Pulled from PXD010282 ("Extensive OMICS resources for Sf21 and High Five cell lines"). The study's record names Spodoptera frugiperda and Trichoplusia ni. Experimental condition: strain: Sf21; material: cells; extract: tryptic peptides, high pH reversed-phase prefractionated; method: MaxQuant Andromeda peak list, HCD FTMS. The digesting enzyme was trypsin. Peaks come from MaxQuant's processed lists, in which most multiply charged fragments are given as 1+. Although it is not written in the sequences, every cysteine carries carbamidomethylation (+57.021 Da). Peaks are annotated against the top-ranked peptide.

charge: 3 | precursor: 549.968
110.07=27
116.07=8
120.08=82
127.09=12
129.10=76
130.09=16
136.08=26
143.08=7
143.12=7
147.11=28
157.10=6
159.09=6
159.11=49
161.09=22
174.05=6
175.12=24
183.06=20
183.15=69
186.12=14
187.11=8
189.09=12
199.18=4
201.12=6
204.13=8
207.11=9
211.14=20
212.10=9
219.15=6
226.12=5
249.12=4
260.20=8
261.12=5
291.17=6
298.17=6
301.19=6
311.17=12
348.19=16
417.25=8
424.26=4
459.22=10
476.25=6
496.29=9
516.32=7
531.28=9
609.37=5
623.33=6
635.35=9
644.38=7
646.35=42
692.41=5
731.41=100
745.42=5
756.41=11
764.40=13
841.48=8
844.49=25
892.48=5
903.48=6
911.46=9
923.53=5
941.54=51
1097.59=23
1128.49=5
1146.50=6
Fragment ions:
120.08  Imm-F
129.10  y1-H2O
130.09  y1-NH3
147.11  y1
186.12  b2
187.11  y2-NH3
204.13  y2
291.17  y3
311.17  internal PNV
348.19  y4
417.25  internal FVGL
424.26  internal PNVI
459.22  y5-NH3
476.25  y5
496.29  b5
609.37  b6
646.35  y7
692.41  b7-CH4SO
745.42  y8
756.41  b7
892.48  y9
903.48  b8
Candidate: GKPNVIM[+15.9949]FVGLQGSGK
Confidence: 99%
Mods: oxidation on M7; Elemental formula: C73H122N20O21S; Theoretical neutral mass: 1646.8814 Da; Bonds covered: 11 of 15; Source protein: Signal recognition particle 54 kDa protein (LOC118275903, A0A2H1W1X2); Position in protein: 99-114; Precursor neutral mass: 1646.882 Da; Residues the ladder does not order: G1-K2, P3-V5, G10-L11